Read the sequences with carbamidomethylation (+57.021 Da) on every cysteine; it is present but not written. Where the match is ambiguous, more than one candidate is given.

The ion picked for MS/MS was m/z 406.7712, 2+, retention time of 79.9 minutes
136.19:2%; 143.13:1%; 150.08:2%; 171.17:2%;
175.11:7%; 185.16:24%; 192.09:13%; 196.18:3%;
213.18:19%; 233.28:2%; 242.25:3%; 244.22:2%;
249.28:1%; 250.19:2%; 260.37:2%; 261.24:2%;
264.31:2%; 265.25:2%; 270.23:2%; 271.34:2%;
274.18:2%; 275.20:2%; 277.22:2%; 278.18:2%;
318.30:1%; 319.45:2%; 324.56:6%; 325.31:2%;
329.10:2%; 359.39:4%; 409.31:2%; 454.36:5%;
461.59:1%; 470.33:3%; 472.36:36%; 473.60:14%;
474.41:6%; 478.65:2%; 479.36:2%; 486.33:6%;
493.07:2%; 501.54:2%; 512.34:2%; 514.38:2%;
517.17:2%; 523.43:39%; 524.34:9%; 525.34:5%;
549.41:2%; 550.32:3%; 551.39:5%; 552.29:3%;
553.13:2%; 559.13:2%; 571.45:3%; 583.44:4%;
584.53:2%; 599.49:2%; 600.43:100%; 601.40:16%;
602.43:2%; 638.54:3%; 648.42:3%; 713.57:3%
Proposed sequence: VIQLAIR
Assignment confidence: very strong, 99%
Calculated mass: 811.5280 Da | Mass error: -0.2 ppm | Cleavages seen: 6 of 6 | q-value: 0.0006 | Protein match: Transcription-repair-coupling factor (mfd, Q6MGN1) | Taxon: Bdellovibrio bacteriovorus
Fragment matches: 175.11 = y1, 359.39 = y3, 472.36 = y4, 600.43 = y5, 713.57 = y6, 213.18 = b2, 454.36 = b4, 525.34 = b5, 638.54 = b6, 270.23 = y2-H2O, 583.44 = y5-NH3, 185.16 = a2, 601.40 = y5+i

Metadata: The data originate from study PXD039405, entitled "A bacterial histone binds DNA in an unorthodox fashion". Experimental condition: organism: Bdellovibrio bacteriovorus; material: cells; extract: sucrose gradient top fraction (soluble cytosolic proteins); method: LTQ Orbitrap Velos, CID, 120 min stepped gradient. The enzyme used for digestion was trypsin. Fragment ions were generated by CID. Expect fragment mass errors of up to 0.5 m/z.